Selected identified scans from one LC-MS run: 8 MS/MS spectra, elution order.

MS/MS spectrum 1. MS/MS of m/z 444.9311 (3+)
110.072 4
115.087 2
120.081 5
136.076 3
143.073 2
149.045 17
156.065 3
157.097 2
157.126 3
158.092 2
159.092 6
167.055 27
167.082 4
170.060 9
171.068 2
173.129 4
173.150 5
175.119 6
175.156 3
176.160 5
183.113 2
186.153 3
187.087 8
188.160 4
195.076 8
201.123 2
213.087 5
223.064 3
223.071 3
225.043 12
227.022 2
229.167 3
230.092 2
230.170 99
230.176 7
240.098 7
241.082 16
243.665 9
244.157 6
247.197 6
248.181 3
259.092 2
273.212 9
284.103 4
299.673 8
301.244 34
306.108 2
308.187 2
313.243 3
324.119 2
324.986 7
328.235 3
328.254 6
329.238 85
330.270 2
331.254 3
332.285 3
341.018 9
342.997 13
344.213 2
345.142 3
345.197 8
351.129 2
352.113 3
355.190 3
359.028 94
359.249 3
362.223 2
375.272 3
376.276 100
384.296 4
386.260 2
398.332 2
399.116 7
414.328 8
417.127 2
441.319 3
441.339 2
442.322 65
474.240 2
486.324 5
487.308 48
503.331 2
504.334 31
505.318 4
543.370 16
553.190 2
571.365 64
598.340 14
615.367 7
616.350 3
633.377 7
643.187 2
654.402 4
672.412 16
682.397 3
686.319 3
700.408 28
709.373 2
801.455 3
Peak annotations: 376.276: y1 | 504.334: y2 | 633.377: y3 | 329.238: b1 | 442.322: b2 | 571.365: b3 | 700.408: b4 | 359.249: y1-NH3 | 486.324: y2-H2O | 487.308: y2-NH3 | 244.157: y2-NH3++ | 615.367: y3-H2O | 616.350: y3-NH3 | 308.187: y3-H2O++ | 682.397: b4-H2O | 301.244: a1 | 414.328: a2 | 543.370: a3 | 672.412: a4 | 241.082: int(EE-H2O) | 259.092: int(EE) | 230.170: cleaved tag
Best candidate: (+229.16)-VLEEEQK(+229.16)
Reliability: 99%
Competing matches: none

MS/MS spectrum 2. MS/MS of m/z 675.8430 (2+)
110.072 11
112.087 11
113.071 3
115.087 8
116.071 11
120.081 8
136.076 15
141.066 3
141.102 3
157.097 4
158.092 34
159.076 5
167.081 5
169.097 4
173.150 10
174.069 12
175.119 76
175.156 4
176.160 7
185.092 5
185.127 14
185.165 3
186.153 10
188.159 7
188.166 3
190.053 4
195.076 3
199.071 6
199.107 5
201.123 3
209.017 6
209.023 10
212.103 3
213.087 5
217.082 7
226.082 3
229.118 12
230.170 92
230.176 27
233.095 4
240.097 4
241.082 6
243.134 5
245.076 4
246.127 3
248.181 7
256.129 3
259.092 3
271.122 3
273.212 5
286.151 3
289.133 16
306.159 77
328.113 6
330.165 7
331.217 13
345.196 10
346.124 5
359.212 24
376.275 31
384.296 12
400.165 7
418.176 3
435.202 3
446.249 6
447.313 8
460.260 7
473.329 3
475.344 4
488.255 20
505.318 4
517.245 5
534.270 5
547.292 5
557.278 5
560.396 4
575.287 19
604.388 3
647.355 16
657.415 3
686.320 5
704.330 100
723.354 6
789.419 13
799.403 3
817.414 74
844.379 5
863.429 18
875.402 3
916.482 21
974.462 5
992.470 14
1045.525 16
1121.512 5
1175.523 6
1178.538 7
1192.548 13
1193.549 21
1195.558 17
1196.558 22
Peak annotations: 175.119: y1 | 306.159: y2 | 435.202: y3 | 534.270: y4 | 647.355: y5 | 863.429: y7 | 992.470: y8 | 359.212: b1 | 488.255: b2 | 575.287: b3 | 704.330: b4 | 817.414: b5 | 916.482: b6 | 1045.525: b7 | 158.092: y1-NH3 | 289.133: y2-NH3 | 418.176: y3-NH3 | 517.245: y4-NH3 | 974.462: y8-H2O | 557.278: b3-H2O | 686.320: b4-H2O | 799.403: b5-H2O | 331.217: a1 | 460.260: a2 | 547.292: a3 | 789.419: a5 | 199.071: int(ES-H2O) | 201.123: int(VE-CO) | 217.082: int(ES) | 229.118: int(VE) | 243.134: int(EL) | 328.113: int(ESE-H2O) | 330.165: int(SEL) | 346.124: int(ESE) | 112.087: imm(R-NH3) | 230.170: cleaved tag
Best candidate: (+229.16)-EESELVEMR
Reliability: 99%
Competing matches: none

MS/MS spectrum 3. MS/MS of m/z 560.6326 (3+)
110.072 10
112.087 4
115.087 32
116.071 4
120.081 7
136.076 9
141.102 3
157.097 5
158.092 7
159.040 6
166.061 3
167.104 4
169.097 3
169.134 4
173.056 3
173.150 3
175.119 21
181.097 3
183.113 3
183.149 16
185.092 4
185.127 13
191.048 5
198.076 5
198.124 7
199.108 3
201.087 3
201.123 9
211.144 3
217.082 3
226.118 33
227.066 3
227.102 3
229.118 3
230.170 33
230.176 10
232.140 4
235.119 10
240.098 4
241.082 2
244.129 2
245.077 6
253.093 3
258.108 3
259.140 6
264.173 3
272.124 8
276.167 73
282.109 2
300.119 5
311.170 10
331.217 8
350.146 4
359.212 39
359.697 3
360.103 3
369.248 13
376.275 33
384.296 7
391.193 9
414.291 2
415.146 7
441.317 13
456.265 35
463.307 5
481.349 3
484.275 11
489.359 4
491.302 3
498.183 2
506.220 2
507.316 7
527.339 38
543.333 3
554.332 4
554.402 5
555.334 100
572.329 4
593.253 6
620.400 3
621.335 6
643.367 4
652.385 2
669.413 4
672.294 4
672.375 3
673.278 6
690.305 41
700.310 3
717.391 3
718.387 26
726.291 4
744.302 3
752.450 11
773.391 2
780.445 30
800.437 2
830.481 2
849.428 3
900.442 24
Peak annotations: 175.119: y1 | 276.167: y2 | 391.193: y3 | 506.220: y4 | 593.253: y5 | 690.305: y6 | 900.442: y8 | 359.212: b1 | 456.265: b2 | 555.334: b3 | 652.385: b4 | 780.445: b5 | 158.092: y1-NH3 | 259.140: y2-NH3 | 672.294: y6-H2O | 673.278: y6-NH3 | 331.217: a1 | 527.339: a3 | 752.450: a5 | 157.097: int(PS-CO) | 183.149: int(PL-CO) | 185.092: int(PS) | 198.124: int(PQ-CO) | 211.144: int(PL) | 217.082: int(DT) | 226.118: int(PQ) | 282.109: int(PSD-H2O) | 300.119: int(PSD) | 415.146: int(PSDD) | 112.087: imm(R-NH3) | 230.170: cleaved tag
Best candidate: (+229.16)-EPVPQPLPSDDTR
Reliability: 99%
Competing matches: none

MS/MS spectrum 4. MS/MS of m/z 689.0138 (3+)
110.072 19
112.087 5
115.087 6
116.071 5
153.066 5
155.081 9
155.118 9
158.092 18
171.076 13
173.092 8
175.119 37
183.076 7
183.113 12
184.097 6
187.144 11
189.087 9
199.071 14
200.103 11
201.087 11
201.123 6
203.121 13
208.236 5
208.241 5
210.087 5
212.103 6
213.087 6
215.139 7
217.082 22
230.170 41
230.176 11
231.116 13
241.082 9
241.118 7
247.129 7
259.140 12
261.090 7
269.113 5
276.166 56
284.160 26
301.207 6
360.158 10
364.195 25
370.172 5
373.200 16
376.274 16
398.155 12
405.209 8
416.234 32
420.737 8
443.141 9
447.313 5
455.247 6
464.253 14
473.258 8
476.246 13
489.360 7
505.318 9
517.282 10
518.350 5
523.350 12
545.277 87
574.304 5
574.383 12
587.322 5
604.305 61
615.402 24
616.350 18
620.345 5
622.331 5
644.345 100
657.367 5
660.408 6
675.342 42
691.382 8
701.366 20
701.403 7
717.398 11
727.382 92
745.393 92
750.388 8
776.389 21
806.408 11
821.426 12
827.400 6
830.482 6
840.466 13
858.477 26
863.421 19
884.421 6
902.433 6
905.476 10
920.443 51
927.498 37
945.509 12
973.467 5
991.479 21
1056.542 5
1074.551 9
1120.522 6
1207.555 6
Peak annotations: 175.119: y1 | 276.166: y2 | 405.209: y3 | 476.246: y4 | 604.305: y6 | 675.342: y7 | 776.389: y8 | 863.421: y9 | 920.443: y10 | 991.479: y11 | 1120.522: y12 | 1207.555: y13 | 301.207: b1 | 416.234: b2 | 545.277: b3 | 644.345: b4 | 745.393: b5 | 858.477: b6 | 945.509: b7 | 1074.551: b8 | 158.092: y1-NH3 | 259.140: y2-NH3 | 902.433: y10-H2O | 973.467: y11-H2O | 727.382: b5-H2O | 840.466: b6-H2O | 927.498: b7-H2O | 1056.542: b8-H2O | 517.282: a3 | 616.350: a4 | 717.398: a5 | 830.482: a6 | 155.081: int(TA-H2O) | 171.076: int(ST-H2O) | 173.092: int(TA) | 183.076: int(EA-H2O) | 183.113: int(VT-H2O) | 187.144: int(TL-CO) | 189.087: int(ST) | 199.071: int(SE-H2O) | 200.103: int(AGA) | 201.087: int(EA) | 201.123: int(VT) | 215.139: int(TL) | 217.082: int(SE) | 112.087: imm(R-NH3) | 230.170: cleaved tag
Best candidate: (+229.16)-ADEVTLSEAGSTAGAAETR
Reliability: 99%
Competing matches: none

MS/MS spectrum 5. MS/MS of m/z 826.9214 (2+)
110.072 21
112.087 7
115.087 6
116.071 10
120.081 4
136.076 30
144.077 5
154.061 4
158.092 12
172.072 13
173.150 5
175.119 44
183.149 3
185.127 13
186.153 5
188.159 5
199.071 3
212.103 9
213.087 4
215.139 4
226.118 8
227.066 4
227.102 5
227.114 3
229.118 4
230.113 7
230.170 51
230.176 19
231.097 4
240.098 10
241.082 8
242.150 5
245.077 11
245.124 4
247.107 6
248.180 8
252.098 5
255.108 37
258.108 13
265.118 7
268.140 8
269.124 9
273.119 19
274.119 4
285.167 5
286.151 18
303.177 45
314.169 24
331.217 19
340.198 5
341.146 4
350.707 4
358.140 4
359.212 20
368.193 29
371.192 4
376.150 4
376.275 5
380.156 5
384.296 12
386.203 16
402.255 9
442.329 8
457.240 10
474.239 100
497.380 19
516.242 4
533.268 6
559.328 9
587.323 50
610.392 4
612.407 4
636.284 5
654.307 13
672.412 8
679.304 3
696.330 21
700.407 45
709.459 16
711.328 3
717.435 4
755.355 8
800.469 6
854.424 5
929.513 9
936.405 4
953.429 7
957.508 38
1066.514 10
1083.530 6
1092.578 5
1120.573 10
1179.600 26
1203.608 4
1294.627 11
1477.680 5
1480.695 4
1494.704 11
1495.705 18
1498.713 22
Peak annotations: 175.119: y1 | 303.177: y2 | 533.268: y4 | 696.330: y5 | 953.429: y7 | 1066.514: y8 | 1179.600: y9 | 1294.627: y10 | 359.212: b1 | 474.239: b2 | 587.323: b3 | 700.407: b4 | 957.508: b6 | 1120.573: b7 | 158.092: y1-NH3 | 285.167: y2-H2O | 286.151: y2-NH3 | 516.242: y4-NH3 | 679.304: y5-NH3 | 936.405: y7-NH3 | 1203.608: b8-H2O | 331.217: a1 | 559.328: a3 | 672.412: a4 | 929.513: a6 | 1092.578: a7 | 213.087: int(TE-H2O) | 229.118: int(DL) | 230.113: int(QE-CO) | 231.097: int(TE) | 240.098: int(QE-H2O) | 242.150: int(LQ) | 247.107: int(YT-H2O) | 258.108: int(QE) | 265.118: int(YT) | 371.192: int(LQE) | 112.087: imm(R-NH3) | 136.076: imm(Y) | 230.170: cleaved tag
Best candidate: (+229.16)-EDLLQEYTEQR
Reliability: 99%
Competing matches: none

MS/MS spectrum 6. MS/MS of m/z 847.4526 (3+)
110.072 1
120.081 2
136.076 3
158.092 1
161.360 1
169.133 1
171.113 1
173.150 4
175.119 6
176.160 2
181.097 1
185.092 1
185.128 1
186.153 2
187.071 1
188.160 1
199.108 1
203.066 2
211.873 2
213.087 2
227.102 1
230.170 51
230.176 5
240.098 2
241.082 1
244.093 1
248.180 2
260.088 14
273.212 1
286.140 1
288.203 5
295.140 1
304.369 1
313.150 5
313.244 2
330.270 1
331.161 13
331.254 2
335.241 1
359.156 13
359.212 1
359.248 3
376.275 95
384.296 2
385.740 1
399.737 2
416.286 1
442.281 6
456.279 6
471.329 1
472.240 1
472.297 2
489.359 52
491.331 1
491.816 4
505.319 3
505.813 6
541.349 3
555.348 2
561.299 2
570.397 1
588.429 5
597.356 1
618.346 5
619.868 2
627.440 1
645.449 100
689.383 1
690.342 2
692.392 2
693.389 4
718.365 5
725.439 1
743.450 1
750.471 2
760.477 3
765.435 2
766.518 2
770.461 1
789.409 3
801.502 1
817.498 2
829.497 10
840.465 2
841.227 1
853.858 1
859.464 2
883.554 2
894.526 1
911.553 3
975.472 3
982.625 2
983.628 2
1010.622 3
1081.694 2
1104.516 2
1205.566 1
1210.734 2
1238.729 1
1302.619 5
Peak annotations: 175.119: y1 | 288.203: y2 | 561.299: y5 | 690.342: y6 | 789.409: y7 | 975.472: y9 | 1104.516: y10 | 1205.566: y11 | 1302.619: y12 | 399.737: b5++ | 911.553: b6 | 456.279: b6++ | 1010.622: b7 | 505.813: b7++ | 555.348: b8++ | 1238.729: b9 | 619.868: b9++ | 158.092: y1-NH3 | 597.356: b3-NH3 | 894.526: b6-NH3 | 883.554: a6 | 982.625: a7 | 1210.734: a9 | 230.170: cleaved tag | 983.628: a7 13C
Best candidate: (+229.16)-DRLPSIVVEPTEGEVESGELR
Reliability: 90%
Competing matches: none

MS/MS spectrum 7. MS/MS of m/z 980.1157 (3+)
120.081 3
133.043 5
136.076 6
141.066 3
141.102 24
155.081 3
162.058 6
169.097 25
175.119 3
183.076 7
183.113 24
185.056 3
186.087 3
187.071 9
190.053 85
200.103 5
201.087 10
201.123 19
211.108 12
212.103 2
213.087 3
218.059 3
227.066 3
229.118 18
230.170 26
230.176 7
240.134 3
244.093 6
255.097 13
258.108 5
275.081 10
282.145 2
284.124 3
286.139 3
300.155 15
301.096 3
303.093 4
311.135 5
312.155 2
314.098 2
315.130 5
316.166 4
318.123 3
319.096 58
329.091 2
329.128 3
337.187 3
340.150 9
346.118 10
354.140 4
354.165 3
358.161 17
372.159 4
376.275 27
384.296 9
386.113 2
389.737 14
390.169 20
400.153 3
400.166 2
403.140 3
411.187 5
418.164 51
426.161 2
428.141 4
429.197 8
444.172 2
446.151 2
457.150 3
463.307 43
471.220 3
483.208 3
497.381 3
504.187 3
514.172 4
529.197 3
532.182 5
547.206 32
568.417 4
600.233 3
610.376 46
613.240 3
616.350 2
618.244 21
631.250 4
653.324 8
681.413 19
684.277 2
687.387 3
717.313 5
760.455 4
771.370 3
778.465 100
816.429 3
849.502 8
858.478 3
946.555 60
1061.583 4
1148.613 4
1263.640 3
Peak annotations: 376.275: y1 | 463.307: y2 | 610.376: y3 | 681.413: y4 | 778.465: y5 | 389.737: y5++ | 849.502: y6 | 946.555: y7 | 1061.583: y8 | 1148.613: y9 | 1263.640: y10 | 190.053: b1 | 319.096: b2 | 418.164: b3 | 547.206: b4 | 618.244: b5 | 717.313: b6 | 760.455: y5-H2O | 255.097: b2-CH4SO | 354.165: b3-CH4SO | 400.153: b3-H2O | 483.208: b4-CH4SO | 529.197: b4-H2O | 600.233: b5-H2O | 162.058: a1 | 390.169: a3 | 141.102: int(PA-CO) | 169.097: int(PA) | 183.076: int(EA-H2O) | 186.087: int(GGA) | 187.071: int(GE) | 200.103: int(AQ) | 201.087: int(EA) | 201.123: int(EV-CO) | 211.108: int(EV-H2O) | 213.087: int(DP) | 218.059: int(C(+57.02)G) | 229.118: int(EV) | 240.134: int(APA) | 244.093: int(QD) | 258.108: int(AGE) | 275.081: int(C(+57.02)GG) | 282.145: int(VEA-H2O) | 284.124: int(DPA) | 286.139: int(GEV) | 300.155: int(VEA) | 315.130: int(AQD) | 316.166: int(PAF) | 337.187: int(PAPA) | 340.150: int(EVE-H2O) | 346.118: int(C(+57.02)GGA) | 358.161: int(EVE) | 429.197: int(EVEA) | 444.172: int(EAQD) | 446.151: int(QDSD) | 120.081: imm(F) | 133.043: imm(C(cam)) | 230.170: cleaved tag
Best candidate: (+42.01)-M(+15.99)EVEAVC(+57.02)GGAGEVEAQDSDPAPAFSK(+229.16)
Reliability: 99%
Competing matches: none

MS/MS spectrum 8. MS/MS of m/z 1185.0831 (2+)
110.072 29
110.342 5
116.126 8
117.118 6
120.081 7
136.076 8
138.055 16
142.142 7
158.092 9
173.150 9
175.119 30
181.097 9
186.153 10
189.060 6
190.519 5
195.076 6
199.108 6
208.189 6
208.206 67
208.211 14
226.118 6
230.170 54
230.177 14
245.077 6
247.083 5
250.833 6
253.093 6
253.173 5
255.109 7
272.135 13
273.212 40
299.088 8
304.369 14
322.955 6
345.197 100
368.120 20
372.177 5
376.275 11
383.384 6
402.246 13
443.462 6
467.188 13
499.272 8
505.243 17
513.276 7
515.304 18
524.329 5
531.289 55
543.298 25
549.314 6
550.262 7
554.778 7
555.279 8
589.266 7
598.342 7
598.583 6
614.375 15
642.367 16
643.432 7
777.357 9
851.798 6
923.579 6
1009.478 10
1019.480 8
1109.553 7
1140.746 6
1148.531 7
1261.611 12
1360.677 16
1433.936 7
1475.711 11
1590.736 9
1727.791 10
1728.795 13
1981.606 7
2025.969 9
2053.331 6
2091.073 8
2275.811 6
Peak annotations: 175.119: y1 | 402.246: y3 | 531.289: y4 | 777.357: y6 | 1019.480: y8 | 1148.531: y9 | 1261.611: y10 | 1360.677: y11 | 1475.711: y12 | 1590.736: y13 | 1727.791: y14 | 345.197: b1 | 543.298: b3 | 642.367: b4 | 1009.478: b7 | 158.092: y1-NH3 | 272.135: y2-NH3 | 513.276: y4-H2O | 515.304: a3 | 614.375: a4 | 181.097: int(PT-H2O) | 199.108: int(PT) | 245.077: int(DE) | 253.093: int(HD) | 368.120: int(HDD) | 372.177: int(ELE) | 467.188: int(VHDD) | 550.262: int(PTVHD) | 110.072: imm(H) | 230.170: cleaved tag | 1728.795: y14 13C
Best candidate: (+229.16)-DPTVHDDVLELEMDELNR
Reliability: 99%
Competing matches: none

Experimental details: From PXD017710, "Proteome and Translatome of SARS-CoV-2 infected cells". The sample was prepared from Homo sapiens. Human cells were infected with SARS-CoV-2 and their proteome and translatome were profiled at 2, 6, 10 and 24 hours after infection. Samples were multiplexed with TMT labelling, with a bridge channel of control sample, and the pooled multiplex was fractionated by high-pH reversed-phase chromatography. Digestion protease: trypsin. Fragment spectra were generated by HCD and measured on Q Exactive HF.